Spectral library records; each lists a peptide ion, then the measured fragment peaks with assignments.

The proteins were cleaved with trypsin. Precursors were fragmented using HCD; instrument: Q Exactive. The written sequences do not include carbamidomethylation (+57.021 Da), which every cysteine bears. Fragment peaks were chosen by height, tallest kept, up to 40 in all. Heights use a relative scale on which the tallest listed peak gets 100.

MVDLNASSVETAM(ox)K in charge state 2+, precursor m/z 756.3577
120.08 18
129.10 31 y1-H2O
136.08 19
147.11 16 y1
158.10 25
169.10 18
175.12 17
185.13 10
186.09 11
186.12 22
197.09 22
197.13 16
203.12 70 a2
214.12 62
231.12 19 b2
271.18 13
294.15 14 y2
301.11 21
341.22 12
343.16 11 internal DLN
346.14 52 b3
390.21 13
414.20 17 internal DLNA
466.23 16 y4
518.27 12
697.35 10
714.39 100
748.40 10
753.39 15
792.40 10
803.38 48
804.40 17
868.41 23 y8
908.47 20
939.45 12 y9
990.49 12
997.47 10
1053.48 11 y10
1092.59 14
1217.59 15
Chance of being right: 0.99

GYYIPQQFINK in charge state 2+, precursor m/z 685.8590
129.10 8 y1-H2O
130.09 3 y1-NH3
136.08 100 imm. Y
147.11 5 y1
159.09 7
186.09 6
193.10 19 a2
200.14 6
204.13 3
216.08 4
217.06 5
221.09 15 b2
226.12 11 internal PQ
234.09 4
248.16 5
249.16 7
261.16 5 y2
327.11 7
339.13 9
345.12 5
354.18 14 internal PQQ
384.16 18 b3
437.74 3 y7++
456.16 4
473.25 4
474.17 9
501.25 14 internal PQQF
521.31 5 y4
545.20 3
586.34 3
614.33 6 internal PQQFI
630.35 4
632.34 3 y5-NH3
634.34 3
649.37 4 y5
694.35 7
807.43 3
808.43 4
874.48 29 y7
879.47 3
Chance of being right: 0.99